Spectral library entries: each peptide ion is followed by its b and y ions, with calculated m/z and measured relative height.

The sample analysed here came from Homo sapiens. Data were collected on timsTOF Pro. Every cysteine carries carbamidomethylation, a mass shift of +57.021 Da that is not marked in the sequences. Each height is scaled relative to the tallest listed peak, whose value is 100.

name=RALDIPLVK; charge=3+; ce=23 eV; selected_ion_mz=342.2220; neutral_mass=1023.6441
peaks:
341.230 = 95 [b3+]
359.265 = 100 [y3+]
456.257 = 78 [b4+]
456.318 = 41 [y4+]
569.402 = 62 [y5+]
END

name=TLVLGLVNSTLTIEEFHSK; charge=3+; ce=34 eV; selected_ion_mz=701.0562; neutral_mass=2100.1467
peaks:
234.145 = 96 [y2+]
314.207 = 57 [b3+]
371.204 = 79 [y3+]
388.682 = 83 [y6++]
445.224 = 65 [y7++]
484.313 = 64 [b5+]
646.330 = 81 [y11++]
647.315 = 37 [y5+]
696.465 = 35 [b7+]
703.352 = 42 [y12++]
752.886 = 84 [y13++]
776.357 = 90 [y6+]
809.428 = 84 [y14++]
837.938 = 100 [y15++]
889.441 = 69 [y7+]
894.481 = 67 [y16++]
944.015 = 12 [y17++]
990.489 = 23 [y8+]
1103.573 = 72 [y9+]
1204.621 = 44 [y10+]
1291.653 = 74 [y11+]
END

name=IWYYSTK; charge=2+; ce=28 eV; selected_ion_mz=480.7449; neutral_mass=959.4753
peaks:
300.171 = 72 [b2+]
335.193 = 100 [y3+]
498.256 = 77 [y4+]
661.319 = 97 [y5+]
814.377 = 41 [b6+]
847.398 = 44 [y6+]
END